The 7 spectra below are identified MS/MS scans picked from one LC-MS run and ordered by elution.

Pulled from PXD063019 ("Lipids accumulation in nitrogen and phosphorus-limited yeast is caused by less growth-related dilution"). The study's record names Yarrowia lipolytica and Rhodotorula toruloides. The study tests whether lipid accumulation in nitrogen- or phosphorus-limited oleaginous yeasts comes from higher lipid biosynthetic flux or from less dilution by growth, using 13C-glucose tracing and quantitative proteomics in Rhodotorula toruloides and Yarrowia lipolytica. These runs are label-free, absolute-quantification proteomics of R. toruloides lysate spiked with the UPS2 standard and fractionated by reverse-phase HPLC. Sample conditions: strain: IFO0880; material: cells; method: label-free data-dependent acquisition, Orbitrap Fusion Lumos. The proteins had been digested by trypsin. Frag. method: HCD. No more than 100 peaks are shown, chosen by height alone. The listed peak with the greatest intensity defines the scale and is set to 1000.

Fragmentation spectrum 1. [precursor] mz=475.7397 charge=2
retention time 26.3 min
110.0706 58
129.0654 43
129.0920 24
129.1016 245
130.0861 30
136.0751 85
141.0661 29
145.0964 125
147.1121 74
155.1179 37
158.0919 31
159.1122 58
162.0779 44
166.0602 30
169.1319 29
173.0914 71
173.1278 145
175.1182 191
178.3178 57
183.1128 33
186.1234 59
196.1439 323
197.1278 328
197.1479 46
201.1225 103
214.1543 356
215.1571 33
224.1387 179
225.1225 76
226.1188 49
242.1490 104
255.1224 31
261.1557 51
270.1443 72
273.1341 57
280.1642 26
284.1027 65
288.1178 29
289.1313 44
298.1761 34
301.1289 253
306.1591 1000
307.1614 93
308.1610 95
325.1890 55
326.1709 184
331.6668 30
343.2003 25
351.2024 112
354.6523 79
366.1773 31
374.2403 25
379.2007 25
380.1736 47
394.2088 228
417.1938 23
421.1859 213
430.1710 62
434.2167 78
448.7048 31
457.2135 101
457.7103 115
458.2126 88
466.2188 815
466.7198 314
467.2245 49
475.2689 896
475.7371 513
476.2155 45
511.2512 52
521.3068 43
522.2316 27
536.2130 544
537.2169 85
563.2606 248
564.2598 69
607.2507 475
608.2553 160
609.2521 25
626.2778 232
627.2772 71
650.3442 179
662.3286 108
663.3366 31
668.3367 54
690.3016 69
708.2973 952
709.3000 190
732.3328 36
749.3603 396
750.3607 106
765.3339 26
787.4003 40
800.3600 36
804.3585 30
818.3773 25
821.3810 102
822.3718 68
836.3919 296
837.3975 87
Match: YHEFLNK
Reliability: fairly confident, 90%
Share of listed intensity explained: 14%
Bonds covered: 6 of 6
Peak labels:
- immonium H, 110.0706
- y1-H2O, 129.1016
- y1-NH3, 130.0861
- immonium Y, 136.0751
- y1, 147.1121
- y2, 261.1557
- a2, 273.1341
- b2, 301.1289
- y3, 374.2403
- y6++, 394.2088
- b3, 430.1710
- precursor++, 475.7371
- y4, 521.3068
- y5, 650.3442
- y6, 787.4003
- b6, 804.3585

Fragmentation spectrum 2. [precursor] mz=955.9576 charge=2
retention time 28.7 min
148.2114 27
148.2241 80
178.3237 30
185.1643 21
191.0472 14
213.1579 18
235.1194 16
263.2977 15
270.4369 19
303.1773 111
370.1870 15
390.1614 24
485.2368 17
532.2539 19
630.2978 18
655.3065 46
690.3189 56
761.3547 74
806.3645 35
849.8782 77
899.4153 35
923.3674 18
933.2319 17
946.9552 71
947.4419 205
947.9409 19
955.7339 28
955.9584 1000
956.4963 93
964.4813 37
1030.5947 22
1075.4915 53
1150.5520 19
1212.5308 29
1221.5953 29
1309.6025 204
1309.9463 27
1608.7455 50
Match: IVSSNTPHQWAGTNDQR
Reliability: confident, 99%
Share of listed intensity explained: 83%
Bonds covered: 11 of 16
Peak labels:
- a2, 185.1643
- b2, 213.1579
- internal-PH, 235.1194
- y2, 303.1773
- internal-SSNT, 390.1614
- y4, 532.2539
- y11++, 655.3065
- y6, 690.3189
- y7, 761.3547
- y14++, 806.3645
- y15++, 849.8782
- y16++, 899.4153
- precursor-H2O++, 946.9552
- y8, 947.4419
- precursor++, 955.9584
- b9, 964.4813
- y9, 1075.4915
- b10, 1150.5520
- y10, 1212.5308
- b11, 1221.5953
- y11, 1309.6025
- b15, 1608.7455

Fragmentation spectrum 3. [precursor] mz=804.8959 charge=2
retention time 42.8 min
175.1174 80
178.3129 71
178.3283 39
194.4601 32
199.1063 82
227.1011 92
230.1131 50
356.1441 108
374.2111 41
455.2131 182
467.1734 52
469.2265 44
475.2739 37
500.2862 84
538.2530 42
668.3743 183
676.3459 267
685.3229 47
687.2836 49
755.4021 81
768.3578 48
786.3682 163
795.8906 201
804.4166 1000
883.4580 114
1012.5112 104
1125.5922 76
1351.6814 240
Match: QEPELEQSPAPIDR
Reliability: confident, 99%
Share of listed intensity explained: 51%
Bonds covered: 8 of 13
From protein: Lon protease homolog, mitochondrial (FGENESH: predicted gene_1.188, A0A0K3C6Q9)
Peak labels:
- y1, 175.1174
- internal-EP-CO, 199.1063
- internal-EP, 227.1011
- a2, 230.1131
- internal-EPE, 356.1441
- b4-NH3, 467.1734
- internal-EPEL, 469.2265
- y4, 500.2862
- y6, 668.3743
- y12++, 676.3459
- y7, 755.4021
- precursor-H2O++, 795.8906
- y8, 883.4580
- y9, 1012.5112
- y10, 1125.5922
- y12, 1351.6814

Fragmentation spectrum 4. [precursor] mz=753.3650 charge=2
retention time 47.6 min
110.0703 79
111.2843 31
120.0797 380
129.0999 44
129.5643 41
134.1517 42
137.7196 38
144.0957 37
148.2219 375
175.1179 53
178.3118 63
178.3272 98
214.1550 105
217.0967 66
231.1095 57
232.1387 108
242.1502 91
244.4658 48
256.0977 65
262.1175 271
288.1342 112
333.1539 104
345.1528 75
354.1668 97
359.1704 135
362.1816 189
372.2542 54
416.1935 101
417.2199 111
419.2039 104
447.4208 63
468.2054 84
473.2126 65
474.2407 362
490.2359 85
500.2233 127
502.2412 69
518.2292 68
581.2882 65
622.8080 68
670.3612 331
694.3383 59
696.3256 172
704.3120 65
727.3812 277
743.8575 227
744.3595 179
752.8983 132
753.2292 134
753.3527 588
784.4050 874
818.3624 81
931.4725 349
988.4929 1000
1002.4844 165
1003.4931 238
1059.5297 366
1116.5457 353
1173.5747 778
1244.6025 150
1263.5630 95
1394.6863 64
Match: GGFAGGAGFGGPVGGQGR
Reliability: confident, 99%
Share of listed intensity explained: 60%
Bonds covered: 13 of 17
Peak labels:
- immonium F, 120.0797
- y1, 175.1179
- y2, 232.1387
- b3, 262.1175
- b4, 333.1539
- internal-FGGP, 359.1704
- y4, 417.2199
- y5, 474.2407
- a7, 490.2359
- b7-H2O, 500.2233
- b7, 518.2292
- y15++, 622.8080
- y7, 670.3612
- b9-H2O, 704.3120
- y8, 727.3812
- y9, 784.4050
- b11-H2O, 818.3624
- y10, 931.4725
- y11, 988.4929
- y12, 1059.5297
- y13, 1116.5457
- y14, 1173.5747
- y15, 1244.6025

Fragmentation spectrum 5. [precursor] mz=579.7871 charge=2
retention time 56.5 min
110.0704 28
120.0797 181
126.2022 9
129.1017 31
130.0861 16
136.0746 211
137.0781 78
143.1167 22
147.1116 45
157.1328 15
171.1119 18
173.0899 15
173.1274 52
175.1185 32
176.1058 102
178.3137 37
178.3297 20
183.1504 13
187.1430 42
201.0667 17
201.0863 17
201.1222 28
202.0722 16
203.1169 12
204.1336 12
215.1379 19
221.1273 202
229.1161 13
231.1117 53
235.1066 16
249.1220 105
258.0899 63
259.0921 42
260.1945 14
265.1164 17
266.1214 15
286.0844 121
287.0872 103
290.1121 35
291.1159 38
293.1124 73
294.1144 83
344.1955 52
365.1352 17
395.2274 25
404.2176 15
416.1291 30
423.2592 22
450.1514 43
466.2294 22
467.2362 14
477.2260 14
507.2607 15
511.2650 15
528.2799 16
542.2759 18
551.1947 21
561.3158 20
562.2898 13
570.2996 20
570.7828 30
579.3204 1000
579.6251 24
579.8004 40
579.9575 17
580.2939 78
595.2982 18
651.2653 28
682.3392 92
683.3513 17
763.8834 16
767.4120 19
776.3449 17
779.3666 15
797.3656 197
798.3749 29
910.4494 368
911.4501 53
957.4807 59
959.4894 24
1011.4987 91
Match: FTLDSGDYIK
Reliability: confident, 99%
Share of listed intensity explained: 41%
Bonds covered: 8 of 9
Peak labels:
- immonium F, 120.0797
- y1-H2O, 129.1017
- y1-NH3, 130.0861
- immonium Y, 136.0746
- y1, 147.1116
- internal-TL-CO, 187.1430
- internal-LD-CO, 201.1222
- internal-TL, 215.1379
- a2, 221.1273
- internal-LD, 229.1161
- b2-H2O, 231.1117
- b2, 249.1220
- y2, 260.1945
- b3-H2O, 344.1955
- y3, 423.2592
- b4, 477.2260
- precursor-H2O++, 570.7828
- y5, 595.2982
- y6, 682.3392
- y7-H2O, 779.3666
- y7, 797.3656
- y7 13C, 798.3749
- y8, 910.4494
- y8 13C, 911.4501
- y9, 1011.4987

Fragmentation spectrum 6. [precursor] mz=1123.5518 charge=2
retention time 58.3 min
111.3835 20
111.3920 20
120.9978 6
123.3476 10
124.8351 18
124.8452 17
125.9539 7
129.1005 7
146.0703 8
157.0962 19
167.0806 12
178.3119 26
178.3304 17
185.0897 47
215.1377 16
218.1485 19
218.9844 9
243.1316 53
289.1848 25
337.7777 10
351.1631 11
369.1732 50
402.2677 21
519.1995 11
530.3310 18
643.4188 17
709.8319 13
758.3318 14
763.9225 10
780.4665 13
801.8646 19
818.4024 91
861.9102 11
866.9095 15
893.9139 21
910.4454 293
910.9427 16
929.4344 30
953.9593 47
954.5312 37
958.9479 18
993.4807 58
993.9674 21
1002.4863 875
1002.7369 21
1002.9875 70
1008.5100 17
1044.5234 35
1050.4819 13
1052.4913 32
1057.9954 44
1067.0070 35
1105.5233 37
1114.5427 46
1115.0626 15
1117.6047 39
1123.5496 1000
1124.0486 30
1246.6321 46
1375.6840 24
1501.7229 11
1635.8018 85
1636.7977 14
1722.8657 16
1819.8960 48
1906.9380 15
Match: IEPSPSPYEEYSSHLQLAAK
Reliability: confident, 99%
Share of listed intensity explained: 87%
Bonds covered: 17 of 19
From protein: Small ribosomal subunit protein uS5 (FGENESH: predicted gene_3.548, A0A061AXW8)
Peak labels:
- y1-H2O, 129.1005
- internal-PS-CO, 157.0962
- internal-PS-H2O, 167.0806
- internal-PS, 185.0897
- a2, 215.1377
- y2, 218.1485
- b2, 243.1316
- y3, 289.1848
- internal-PSPS, 369.1732
- y4, 402.2677
- y5, 530.3310
- y6, 643.4188
- y7, 780.4665
- y14++, 818.4024
- y15++, 861.9102
- y16++, 910.4454
- y16++ 13C, 910.9427
- y17++, 953.9593
- y9, 954.5312
- y18-H2O++, 993.4807
- y18-NH3++, 993.9674
- y18++, 1002.4863
- y18++ 13C, 1002.9875
- b19++, 1050.4819
- y19-H2O++, 1057.9954
- y19++, 1067.0070
- precursor-H2O++, 1114.5427
- y10, 1117.6047
- precursor++, 1123.5496
- precursor++ 13C, 1124.0486
- y11, 1246.6321
- y12, 1375.6840
- y14, 1635.8018
- y14 13C, 1636.7977
- y15, 1722.8657
- y16, 1819.8960
- y17, 1906.9380

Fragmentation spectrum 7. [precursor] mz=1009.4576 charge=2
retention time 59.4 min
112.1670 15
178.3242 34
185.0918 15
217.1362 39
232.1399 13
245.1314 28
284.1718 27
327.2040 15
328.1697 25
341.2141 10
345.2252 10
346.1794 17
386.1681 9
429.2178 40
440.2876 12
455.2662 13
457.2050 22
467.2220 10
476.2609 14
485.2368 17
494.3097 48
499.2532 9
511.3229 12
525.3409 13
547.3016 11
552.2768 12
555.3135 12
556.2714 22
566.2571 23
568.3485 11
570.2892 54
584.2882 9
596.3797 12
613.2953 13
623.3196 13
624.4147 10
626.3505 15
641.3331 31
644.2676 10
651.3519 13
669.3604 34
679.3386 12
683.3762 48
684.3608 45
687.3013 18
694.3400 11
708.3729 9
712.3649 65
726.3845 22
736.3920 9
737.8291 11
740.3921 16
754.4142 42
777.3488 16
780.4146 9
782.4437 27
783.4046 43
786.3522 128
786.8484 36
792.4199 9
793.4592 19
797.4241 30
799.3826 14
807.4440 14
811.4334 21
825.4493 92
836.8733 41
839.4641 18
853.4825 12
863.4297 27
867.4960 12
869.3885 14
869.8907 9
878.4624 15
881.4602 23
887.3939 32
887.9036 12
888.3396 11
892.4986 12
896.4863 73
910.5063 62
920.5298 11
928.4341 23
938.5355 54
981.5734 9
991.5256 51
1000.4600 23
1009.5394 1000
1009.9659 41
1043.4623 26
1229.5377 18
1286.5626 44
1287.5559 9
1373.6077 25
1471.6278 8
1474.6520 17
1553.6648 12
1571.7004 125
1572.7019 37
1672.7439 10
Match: MLTTPTSGWDEDHAMLGR
Reliability: confident, 99%
Share of listed intensity explained: 27%
Bonds covered: 15 of 17
Peak labels:
- a2, 217.1362
- y2, 232.1399
- b2, 245.1314
- b3-H2O, 328.1697
- y3, 345.2252
- b3, 346.1794
- b4-H2O, 429.2178
- y4, 476.2609
- y5, 547.3016
- internal-PTSGWD, 644.2676
- y6, 684.3608
- y12++, 687.3013
- y13++, 737.8291
- y14-H2O++, 777.3488
- y14++, 786.3522
- y14++ 13C, 786.8484
- y7, 799.3826
- y15++, 836.8733
- y16++, 887.3939
- y16++ 13C, 887.9036
- y8, 928.4341
- precursor-H2O++, 1000.4600
- y9, 1043.4623
- y10, 1229.5377
- y11, 1286.5626
- y11 13C, 1287.5559
- y12, 1373.6077
- b13, 1471.6278
- y13, 1474.6520
- y14-H2O, 1553.6648
- y14, 1571.7004
- y14 13C, 1572.7019
- y15, 1672.7439